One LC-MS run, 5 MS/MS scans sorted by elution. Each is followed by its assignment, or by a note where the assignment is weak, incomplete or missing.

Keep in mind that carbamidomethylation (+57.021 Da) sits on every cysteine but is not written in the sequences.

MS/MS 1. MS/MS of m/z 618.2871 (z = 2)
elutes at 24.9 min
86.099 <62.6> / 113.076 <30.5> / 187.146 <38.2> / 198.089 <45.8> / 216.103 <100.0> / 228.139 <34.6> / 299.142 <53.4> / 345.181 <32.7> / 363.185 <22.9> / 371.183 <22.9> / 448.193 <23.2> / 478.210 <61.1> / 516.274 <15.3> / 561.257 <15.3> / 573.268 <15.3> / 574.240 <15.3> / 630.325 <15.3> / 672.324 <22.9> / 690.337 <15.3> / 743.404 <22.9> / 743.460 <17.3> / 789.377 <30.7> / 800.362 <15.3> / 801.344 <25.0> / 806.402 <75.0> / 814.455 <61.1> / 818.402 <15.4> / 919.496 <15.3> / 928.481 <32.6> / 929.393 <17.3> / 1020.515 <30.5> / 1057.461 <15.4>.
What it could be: not identified

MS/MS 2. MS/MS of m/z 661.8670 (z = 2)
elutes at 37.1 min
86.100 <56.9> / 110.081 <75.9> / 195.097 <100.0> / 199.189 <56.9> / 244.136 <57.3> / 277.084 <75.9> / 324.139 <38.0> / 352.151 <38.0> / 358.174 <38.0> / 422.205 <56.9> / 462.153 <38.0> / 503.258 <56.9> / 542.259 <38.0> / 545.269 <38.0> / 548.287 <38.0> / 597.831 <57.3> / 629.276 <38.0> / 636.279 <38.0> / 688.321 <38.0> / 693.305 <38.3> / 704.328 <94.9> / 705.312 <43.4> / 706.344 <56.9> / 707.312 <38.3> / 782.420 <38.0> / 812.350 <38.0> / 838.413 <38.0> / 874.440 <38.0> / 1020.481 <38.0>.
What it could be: not identified

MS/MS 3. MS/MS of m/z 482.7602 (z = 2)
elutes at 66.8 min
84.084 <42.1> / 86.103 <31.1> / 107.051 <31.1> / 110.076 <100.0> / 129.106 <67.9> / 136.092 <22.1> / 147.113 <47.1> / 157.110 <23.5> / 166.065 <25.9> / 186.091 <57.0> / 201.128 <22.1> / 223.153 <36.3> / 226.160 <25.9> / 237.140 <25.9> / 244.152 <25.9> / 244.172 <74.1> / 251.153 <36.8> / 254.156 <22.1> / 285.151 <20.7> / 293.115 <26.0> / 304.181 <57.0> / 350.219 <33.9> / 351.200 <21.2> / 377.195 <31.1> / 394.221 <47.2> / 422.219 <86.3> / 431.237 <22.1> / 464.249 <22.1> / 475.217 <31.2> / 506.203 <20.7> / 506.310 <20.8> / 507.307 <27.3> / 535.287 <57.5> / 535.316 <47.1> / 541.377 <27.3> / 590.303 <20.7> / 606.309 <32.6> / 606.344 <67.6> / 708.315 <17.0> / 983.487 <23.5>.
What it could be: none found

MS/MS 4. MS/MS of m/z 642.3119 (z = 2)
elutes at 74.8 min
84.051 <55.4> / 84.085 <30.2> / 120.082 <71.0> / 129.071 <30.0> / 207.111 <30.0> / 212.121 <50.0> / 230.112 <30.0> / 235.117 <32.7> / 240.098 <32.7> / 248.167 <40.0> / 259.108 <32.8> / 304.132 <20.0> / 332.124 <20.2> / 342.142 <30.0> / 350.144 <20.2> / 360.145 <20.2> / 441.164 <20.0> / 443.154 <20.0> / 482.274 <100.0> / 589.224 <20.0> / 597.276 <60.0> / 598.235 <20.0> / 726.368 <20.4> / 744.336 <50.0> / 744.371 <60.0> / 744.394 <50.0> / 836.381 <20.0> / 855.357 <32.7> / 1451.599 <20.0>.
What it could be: no peptide assigned

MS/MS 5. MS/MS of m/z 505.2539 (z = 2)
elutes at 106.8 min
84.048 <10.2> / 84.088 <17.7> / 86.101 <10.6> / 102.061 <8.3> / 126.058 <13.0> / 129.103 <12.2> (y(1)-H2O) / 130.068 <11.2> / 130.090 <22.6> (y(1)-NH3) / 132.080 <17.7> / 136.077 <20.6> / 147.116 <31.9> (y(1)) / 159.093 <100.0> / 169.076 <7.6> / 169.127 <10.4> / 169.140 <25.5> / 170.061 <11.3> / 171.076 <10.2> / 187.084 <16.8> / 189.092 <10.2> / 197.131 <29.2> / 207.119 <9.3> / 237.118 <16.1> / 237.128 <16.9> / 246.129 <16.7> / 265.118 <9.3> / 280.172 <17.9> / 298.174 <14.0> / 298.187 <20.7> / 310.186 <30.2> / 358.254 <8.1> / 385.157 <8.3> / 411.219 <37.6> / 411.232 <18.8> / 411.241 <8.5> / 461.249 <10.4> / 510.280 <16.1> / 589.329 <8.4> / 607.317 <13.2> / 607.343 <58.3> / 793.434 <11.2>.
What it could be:
1. EQKGGEFSK [toss-up]

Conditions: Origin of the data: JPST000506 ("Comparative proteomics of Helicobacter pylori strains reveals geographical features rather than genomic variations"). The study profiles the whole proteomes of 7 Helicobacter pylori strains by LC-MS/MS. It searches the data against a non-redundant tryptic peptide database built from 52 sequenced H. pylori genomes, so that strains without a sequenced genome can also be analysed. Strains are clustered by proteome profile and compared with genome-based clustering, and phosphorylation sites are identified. Conditions of this sample: organism: Helicobacter pylori. Proteins were cut into peptides with trypsin.